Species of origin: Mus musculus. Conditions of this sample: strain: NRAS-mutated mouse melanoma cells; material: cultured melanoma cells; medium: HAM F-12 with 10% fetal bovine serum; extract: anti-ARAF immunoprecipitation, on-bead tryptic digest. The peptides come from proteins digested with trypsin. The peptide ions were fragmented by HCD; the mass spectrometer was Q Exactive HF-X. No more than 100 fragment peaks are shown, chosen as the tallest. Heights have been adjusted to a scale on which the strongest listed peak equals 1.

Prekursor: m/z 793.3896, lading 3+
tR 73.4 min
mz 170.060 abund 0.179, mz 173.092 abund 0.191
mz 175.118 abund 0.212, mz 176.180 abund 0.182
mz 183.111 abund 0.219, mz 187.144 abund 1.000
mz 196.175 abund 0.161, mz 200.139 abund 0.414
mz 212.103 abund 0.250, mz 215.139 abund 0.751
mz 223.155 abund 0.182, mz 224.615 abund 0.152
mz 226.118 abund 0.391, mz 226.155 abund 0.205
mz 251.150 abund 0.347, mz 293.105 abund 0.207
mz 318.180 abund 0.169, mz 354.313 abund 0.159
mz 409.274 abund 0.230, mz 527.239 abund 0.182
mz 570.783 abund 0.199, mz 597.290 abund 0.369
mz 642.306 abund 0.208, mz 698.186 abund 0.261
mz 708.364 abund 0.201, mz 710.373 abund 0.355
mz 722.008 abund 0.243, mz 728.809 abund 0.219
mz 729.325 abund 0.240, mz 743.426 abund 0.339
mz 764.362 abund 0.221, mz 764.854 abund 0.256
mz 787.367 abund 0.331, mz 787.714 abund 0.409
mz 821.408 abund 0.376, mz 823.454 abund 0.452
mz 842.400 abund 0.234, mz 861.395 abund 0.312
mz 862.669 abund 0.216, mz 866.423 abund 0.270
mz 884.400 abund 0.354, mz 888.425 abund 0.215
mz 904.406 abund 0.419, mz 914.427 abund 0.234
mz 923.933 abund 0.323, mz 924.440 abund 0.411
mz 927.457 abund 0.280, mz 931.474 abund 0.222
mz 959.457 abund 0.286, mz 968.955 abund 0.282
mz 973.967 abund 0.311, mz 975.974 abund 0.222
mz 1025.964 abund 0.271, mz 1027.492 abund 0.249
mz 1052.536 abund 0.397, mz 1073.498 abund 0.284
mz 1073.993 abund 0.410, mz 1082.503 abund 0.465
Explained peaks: 175.118 is y1; 597.290 is y5; 710.373 is y6; 823.454 is y7; 904.406 is y16(2+); 1025.964 is y18(2+); 1082.503 is y19(2+); 722.008 is y19(3+); 215.139 is b2; 728.809 is b13(2+); 1073.498 is y19-H2O(2+); 1073.993 is y19-NH3(2+); 187.144 is a2; 787.714 is parent-NH3(3+)
Putative IDs:
1. TIIDKSSEMGIENVILGMPHR with a calcium ion in place of two protons (+37.947 Da); the site is not settled: 0.40